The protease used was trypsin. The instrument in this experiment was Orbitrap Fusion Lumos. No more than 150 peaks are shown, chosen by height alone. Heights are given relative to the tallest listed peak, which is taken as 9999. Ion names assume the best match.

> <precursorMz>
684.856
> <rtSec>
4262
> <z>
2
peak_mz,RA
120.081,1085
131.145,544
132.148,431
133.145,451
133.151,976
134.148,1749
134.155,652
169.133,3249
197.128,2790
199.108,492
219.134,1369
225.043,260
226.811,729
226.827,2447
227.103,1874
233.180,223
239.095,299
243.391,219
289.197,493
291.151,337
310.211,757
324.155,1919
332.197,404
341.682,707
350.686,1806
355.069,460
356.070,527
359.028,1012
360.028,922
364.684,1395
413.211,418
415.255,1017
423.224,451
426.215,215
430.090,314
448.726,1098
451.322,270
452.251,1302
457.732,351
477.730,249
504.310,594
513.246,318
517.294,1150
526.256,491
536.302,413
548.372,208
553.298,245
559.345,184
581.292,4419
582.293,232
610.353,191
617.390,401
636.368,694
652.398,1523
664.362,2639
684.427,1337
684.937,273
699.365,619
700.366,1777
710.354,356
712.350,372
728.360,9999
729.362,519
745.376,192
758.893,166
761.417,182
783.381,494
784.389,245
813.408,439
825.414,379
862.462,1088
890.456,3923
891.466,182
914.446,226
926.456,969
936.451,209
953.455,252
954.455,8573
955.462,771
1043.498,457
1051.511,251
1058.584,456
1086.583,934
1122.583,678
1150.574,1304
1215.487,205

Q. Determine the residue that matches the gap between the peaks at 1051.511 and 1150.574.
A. Gap: 99.063 | Match: valine (V) | Residue mass: 99.068

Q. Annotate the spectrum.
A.
728.360  b3
954.455  b5
581.292  b2
890.456  b5-CH4SO
169.133  int(PV-CO)
197.128  int(PV)
664.362  b3-CH4SO
324.155  int(PEP)
227.103  int(PE)
700.366  a3
134.148  reporter
219.134  y2
1150.574  b7
452.251  b1
517.294  b2-CH4SO
120.081  imm(F)
415.255  y4
133.151  reporter
926.456  a5
1086.583  b7-CH4SO
955.462  b5 13C
310.211  int(PVI)
1122.583  a7
134.155  reporter
131.145  reporter
729.362  b3 13C
199.108  int(PE-CO)
133.145  reporter
423.224  int(PEPV)
132.148  reporter
825.414  b4
710.354  b3-H2O
1051.511  b6
553.298  a2
582.293  b2 13C
936.451  b5-H2O
891.466  b5-CH4SO 13C
761.417  b4-CH4SO

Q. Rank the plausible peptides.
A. [+304.2071]-M[+15.9949]EFPEPVIS
ID confidence: 99%
Also possible: none